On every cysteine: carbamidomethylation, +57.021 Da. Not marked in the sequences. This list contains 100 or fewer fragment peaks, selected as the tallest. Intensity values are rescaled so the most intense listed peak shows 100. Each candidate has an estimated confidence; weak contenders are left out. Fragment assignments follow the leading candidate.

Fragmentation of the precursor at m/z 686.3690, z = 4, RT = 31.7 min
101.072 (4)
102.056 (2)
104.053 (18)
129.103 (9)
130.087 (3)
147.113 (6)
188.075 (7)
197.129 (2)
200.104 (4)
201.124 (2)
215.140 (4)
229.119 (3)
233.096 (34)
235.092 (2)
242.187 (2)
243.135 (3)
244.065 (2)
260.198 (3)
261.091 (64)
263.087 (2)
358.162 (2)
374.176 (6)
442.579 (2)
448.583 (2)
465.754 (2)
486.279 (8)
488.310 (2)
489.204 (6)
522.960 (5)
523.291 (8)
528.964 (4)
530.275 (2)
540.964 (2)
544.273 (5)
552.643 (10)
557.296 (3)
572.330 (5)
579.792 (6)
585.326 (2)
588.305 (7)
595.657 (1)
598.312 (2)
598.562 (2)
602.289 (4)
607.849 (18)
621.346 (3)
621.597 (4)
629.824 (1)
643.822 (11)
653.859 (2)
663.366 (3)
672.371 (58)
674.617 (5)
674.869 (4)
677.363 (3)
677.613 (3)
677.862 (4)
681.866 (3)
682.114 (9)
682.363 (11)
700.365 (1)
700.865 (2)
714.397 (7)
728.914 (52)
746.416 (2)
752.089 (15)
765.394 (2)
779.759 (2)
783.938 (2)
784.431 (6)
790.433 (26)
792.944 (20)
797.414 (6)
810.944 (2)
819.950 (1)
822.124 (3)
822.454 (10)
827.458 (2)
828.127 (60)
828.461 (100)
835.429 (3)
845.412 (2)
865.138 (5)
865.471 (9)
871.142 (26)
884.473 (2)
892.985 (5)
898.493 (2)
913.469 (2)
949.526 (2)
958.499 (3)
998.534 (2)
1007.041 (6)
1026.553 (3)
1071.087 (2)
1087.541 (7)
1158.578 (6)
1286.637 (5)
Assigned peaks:
ion	m/z
immonium Q	101.072
immonium E	102.056
immonium M	104.053
y1-H2O+	129.103
y1-NH3+	130.087
y1+	147.113
internal-AQ	200.104
internal-ID-CO	201.124
internal-EI-CO	215.140
internal-ID	229.119
a2+	233.096
y2-H2O+	242.187
internal-EI	243.135
y2+	260.198
b2+	261.091
internal-EID	358.162
b3+	374.176
y12+++	448.583
y13+++	486.279
y4+	488.310
b4+	489.204
y14+++	528.964
b9++	544.273
y15+++	552.643
y10++	572.330
b10++	579.792
y5-H2O+	585.326
y16+++	595.657
b5+	602.289
y11++	607.849
y22++++	621.346
y22++++ isotope	621.597
b11++	643.822
y12-H2O++	663.366
y12++	672.371
p-H2O++++	681.866
p-NH3++++	682.114
p-NH3++++ isotope	682.363
b12++	700.365
b12++ isotope	700.865
y19+++	714.397
y13++	728.914
y20+++	752.089
y14-H2O++	783.938
y14-NH3++	784.431
y21+++	790.433
y14++	792.944
y15-NH3++	819.950
y22+++	828.127
y15++	828.461
b7+	845.412
y23+++	871.142
y16-NH3++	884.473
y16++	892.985
y17++	949.526
b8+	958.499
y18-NH3++	998.534
y18++	1007.041
y19++	1071.087
b9+	1087.541
b10+	1158.578
b11+	1286.637
Peptide call: MEIDLKDLEAQIEAANKARDEVIK
P(correct): 0.99
Formula: C117H200N32O41S | Precursor error: +7.3 ppm | Backbone bonds with an ion: 17 of 23 | Species: Homo sapiens | Precursor neutral mass: 2741.447 Da

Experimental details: Sampled organism(s): Homo sapiens. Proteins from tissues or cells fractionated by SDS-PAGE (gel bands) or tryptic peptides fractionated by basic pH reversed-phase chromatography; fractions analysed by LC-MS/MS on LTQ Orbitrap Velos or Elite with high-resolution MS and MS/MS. Sample conditions: clinical group: histologically normal; time: fetal; material: ovary; extract: basic reversed-phase peptide fractionation; method: basic reversed-phase fractionation, LTQ Orbitrap Velos; fraction: 20. Enzyme: trypsin. MS2 fragmentation method: HCD.